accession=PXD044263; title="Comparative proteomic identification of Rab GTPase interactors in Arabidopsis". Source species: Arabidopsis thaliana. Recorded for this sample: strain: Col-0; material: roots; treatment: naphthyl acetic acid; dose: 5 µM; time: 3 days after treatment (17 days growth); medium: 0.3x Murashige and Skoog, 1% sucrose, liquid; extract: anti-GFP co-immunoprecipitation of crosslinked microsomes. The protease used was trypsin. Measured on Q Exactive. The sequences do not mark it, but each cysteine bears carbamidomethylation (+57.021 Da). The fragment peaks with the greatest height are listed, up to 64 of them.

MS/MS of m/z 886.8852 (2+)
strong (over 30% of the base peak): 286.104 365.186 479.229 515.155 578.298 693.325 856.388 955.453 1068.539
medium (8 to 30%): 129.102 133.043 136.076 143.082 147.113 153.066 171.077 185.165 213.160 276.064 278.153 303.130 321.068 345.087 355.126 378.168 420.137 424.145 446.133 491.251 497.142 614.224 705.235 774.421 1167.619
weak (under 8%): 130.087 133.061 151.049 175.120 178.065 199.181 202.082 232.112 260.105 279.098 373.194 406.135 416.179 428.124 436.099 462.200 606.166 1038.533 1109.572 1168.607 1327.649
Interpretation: (ac)-GADCCVLVYDVNSMK
Assignment confidence: high, 85%
Could also be: none close
Calculated mass: 1771.7579 Da | Intensity explained: 80% | Cleavages seen: 13 of 14 | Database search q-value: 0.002 | Species: Arabidopsis thaliana | Order taken from the database: G1-A2
What each peak is: {"y1-H2O": 129.102, "y1-NH3": 130.087, "immonium C(cam)": 133.043, "immonium Y": 136.076, "a2": 143.082, "y1": 147.113, "b2-H2O": 153.066, "b2": 171.077, "internal VL-CO": 185.165, "internal NS": 202.082, "internal VL": 213.160, "internal CV-CO": 232.112, "internal CV": 260.105, "internal DC": 276.064, "y2": 278.153, "internal YD": 279.098, "b3": 286.104, "internal CC": 321.068, "y3": 365.186, "internal VYD": 378.168, "internal DVNS": 416.179, "internal CCV": 420.137, "b4-H2O": 428.124, "internal DCC": 436.099, "b4": 446.133, "y4-NH3": 462.200, "y4": 479.229, "internal LVYD": 491.251, "y5": 578.298, "b5": 606.166, "y6": 693.325, "b6": 705.235, "y7": 856.388, "y8": 955.453, "y9": 1068.539, "y10": 1167.619, "y11": 1327.649}